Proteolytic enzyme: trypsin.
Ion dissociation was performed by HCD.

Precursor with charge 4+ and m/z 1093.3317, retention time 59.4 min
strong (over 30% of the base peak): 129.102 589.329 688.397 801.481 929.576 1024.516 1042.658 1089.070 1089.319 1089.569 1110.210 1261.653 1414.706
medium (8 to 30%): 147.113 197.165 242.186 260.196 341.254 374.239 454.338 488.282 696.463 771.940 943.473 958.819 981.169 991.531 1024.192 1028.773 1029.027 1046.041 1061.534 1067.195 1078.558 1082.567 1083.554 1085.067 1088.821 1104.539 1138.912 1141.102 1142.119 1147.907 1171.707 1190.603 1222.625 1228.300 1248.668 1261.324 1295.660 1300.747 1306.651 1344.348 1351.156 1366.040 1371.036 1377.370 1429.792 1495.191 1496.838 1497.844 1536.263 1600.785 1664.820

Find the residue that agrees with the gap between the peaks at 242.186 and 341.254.
The gap comes to 99.068. The residue that fits is valine (V), residue mass 99.068.

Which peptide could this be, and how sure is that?
KLVILEGELERSEERAEVAESKC[+57.0215]GDLEEELKIVTNNLK
Confidence: 0.90

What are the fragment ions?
{"y1 +K": 147.113, "y2 +L": 260.196, "y3 +N": 374.239, "y4 +N": 488.282, "y5 +T": 589.329, "y6 +V": 688.397, "y7 +I": 801.481, "y8 +K": 929.576, "y9 +L": 1042.658, "y10 +E": 1171.707, "y11 +E": 1300.747, "y12 +E": 1429.792, "y13++ +L": 771.940, "y25+++": 958.819, "b2 +KL": 242.186, "b3 +V": 341.254, "b4 +I": 454.338, "b6 +LE": 696.463, "b13": 1496.838, "b17++": 991.531, "b20++ +VAE": 1141.102, "b22++ +SK": 1248.668, "b25++ +C[+57.0215]GD": 1414.706, "b25+++": 943.473, "b26+++ +L": 981.169, "b27+++ +E": 1024.192, "b28+++ +E": 1067.195, "b29++ +E": 1664.820, "b29+++": 1110.210, "b30+++ +L": 1147.907, "b31+++ +K": 1190.603, "b32+++ +I": 1228.300, "b33+++ +V": 1261.324, "b36+++ +TNN": 1371.036, "y1-H2O": 129.102, "precursor-H2O++++": 1088.821, "precursor-NH3++++": 1089.070, "precursor-NH3++++ iso1": 1089.319, "precursor-NH3++++ iso2": 1089.569, "b33+++ iso1": 1261.653, "b13 iso1": 1497.844}

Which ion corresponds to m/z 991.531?
The identity of the m/z 991.531 peak is b17++: the first 17 residues (KLVILEGELERSEERAE), charge 2+.

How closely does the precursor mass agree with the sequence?
Calculated m/z: 1093.3244; error: +6.6 ppm.